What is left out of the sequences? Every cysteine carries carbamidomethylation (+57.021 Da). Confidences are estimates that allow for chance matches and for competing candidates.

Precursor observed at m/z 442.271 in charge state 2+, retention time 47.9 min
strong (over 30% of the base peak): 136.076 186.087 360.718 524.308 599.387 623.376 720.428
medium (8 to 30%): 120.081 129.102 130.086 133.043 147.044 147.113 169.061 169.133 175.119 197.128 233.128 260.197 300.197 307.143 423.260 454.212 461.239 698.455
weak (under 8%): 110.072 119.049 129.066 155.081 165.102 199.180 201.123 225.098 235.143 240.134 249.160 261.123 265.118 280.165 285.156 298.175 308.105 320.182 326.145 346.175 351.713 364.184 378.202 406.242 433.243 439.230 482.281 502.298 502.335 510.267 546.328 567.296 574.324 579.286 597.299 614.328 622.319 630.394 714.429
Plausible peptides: {"GQVPTLIR": 0.95}
Chemical formula: C39H70N12O11
Monoisotopic mass: 882.5287 Da
Cleavages seen: 4 of 7
Protein match: Mitochondrial carrier (A0A0F7SES4)
Location: 162-169
Observed mass: 882.527 Da
Fragment matches:
- y5, 599.387
- b2, 186.087
- b2-17, 169.061
- y6, 698.455
- y1, 175.119
- y5^2, 300.197
- y4, 502.335
- internal VPT, 298.175
- internal VPT-18, 280.165
- b3, 285.156
Probably co-isolated: TSHLASCIFCK/3 at m/z 441.88, with y1 147.113, y2 307.143, b3 326.145, b4 439.230, y3 454.212, b5 510.267, y4 567.296, b6 597.299

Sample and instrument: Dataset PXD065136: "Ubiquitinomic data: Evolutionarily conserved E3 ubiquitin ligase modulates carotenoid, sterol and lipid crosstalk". The sample under study is from Phaffia rhodozyma. Conditions of this sample: strain: CBS 6938; material: cells; time: 12 h culture; extract: K-ε-GG ubiquitin remnant peptide enrichment. For digestion, trypsin was used. MS/MS on Q Exactive HF-X, fragmentation by HCD.